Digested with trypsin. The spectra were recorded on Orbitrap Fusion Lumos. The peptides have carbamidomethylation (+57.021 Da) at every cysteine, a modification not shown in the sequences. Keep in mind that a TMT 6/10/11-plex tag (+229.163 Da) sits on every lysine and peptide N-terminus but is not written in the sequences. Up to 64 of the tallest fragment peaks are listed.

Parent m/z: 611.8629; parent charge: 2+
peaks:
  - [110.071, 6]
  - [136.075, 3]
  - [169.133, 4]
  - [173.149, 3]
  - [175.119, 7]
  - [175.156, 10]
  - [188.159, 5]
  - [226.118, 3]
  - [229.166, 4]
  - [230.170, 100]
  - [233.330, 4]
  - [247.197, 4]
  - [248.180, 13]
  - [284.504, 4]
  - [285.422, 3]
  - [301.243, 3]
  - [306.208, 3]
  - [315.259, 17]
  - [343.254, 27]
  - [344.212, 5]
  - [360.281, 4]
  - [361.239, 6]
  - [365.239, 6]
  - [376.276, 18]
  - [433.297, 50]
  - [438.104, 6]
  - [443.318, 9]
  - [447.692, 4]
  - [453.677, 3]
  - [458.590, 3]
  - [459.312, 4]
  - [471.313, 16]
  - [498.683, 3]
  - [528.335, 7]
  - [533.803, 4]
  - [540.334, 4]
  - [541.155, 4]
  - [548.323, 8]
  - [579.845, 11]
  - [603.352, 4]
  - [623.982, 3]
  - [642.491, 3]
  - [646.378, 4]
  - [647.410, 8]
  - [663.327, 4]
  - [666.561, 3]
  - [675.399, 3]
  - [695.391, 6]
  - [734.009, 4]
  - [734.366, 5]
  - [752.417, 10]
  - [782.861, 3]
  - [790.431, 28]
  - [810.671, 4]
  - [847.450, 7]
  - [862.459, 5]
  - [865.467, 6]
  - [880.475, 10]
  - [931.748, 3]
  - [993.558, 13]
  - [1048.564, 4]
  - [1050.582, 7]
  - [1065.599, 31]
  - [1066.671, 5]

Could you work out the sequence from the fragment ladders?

Neutral mass 1221.711 Da (precursor m/z 611.8629, 2+).

Here is the y series, read from the C-terminus and starting from water plus a proton (19.018):
y1 376.276: +357.258 = K(+229.16)
y2 433.297: +57.021 = G
y3 548.323: +115.026 = D
y4 695.391: +147.068 = F
y5 752.417: +57.026 = G
y6 880.475: +128.058 = Q
The gap from the last y ion to the whole peptide (MH+) is 342.24, which corresponds to L/I with the terminal +229.16

The b-ion series, read from the N-terminus, with a start of 1.007 (one proton):
b1 343.254: +342.247 = L/I with the terminal +229.16
b2 471.313: +128.059 = Q
b3 528.335: +57.022 = G
b4 675.399: +147.064 = F
b5 790.431: +115.032 = D
b6 847.450: +57.019 = G
What is left from the last b ion to MH+ less water: 357.26 = K(+229.16)

The match is LQGFDGK (calculated mass 1221.712 Da). Caveat: nothing in these steps tells L from I.

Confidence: secure, 99%
Peak identities: cleaved tag at 230.170, y2 at 433.297, b5 at 790.431, b1 at 343.254, y1 at 376.276, a1 at 315.259, b2 at 471.313, y6 at 880.475, y5 at 752.417, a2 at 443.318, y3 at 548.323, a4 at 647.410, b6 at 847.450, b3 at 528.335, y4 at 695.391, y6-H2O at 862.459, precursor-NH3++ at 603.352, b4 at 675.399